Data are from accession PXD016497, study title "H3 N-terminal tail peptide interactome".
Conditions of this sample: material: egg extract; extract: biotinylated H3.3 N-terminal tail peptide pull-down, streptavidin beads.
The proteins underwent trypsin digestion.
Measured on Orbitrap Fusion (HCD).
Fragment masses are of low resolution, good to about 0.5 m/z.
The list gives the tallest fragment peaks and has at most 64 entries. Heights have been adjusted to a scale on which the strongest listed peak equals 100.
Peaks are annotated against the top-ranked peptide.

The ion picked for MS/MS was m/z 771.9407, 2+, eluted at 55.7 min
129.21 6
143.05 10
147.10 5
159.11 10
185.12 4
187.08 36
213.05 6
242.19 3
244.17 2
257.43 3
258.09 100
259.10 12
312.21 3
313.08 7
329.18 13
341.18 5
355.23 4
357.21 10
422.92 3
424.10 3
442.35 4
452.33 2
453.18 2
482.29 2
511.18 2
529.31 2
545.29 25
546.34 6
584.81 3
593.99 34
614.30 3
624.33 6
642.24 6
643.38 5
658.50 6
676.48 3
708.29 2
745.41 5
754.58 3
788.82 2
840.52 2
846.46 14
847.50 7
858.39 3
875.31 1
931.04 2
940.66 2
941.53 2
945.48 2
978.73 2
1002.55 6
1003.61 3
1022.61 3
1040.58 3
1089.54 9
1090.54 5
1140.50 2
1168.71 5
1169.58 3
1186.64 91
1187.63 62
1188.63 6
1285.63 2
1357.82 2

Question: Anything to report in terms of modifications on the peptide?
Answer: None to report.

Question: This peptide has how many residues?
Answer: Residues: 16.

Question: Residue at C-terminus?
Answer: Lysine [K].

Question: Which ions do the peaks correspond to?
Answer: 147.10 [y1], 545.29 [y5], 658.50 [y6], 745.41 [y7], 846.46 [y8], 945.48 [y9], 1002.55 [y10], 1089.54 [y11], 1186.64 [y12], 593.99 [y12(2+)], 187.08 [b2], 258.09 [b3], 357.21 [b4], 159.11 [a2], 329.18 [a4 or y3-H2O], 546.34 [y5 iso1], 847.50 [y8 iso1], 1003.61 [y10 iso1], 1090.54 [y11 iso1], 1187.63 [y12 iso1]

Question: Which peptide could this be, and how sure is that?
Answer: SVAVPSGVTSLPTTVK
Confidence: 0.99

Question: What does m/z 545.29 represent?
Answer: Ion y5 is the peak at m/z 545.29: the last 5 residues (PTTVK), charge 1+.

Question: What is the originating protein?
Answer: Host cell factor 1 (hcfc1.S, Q640G9), residues 575 to 590 (other genes whose proteins hold it: 1).

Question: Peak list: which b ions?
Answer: b2, b3 and b4.

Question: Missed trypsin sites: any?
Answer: No, none.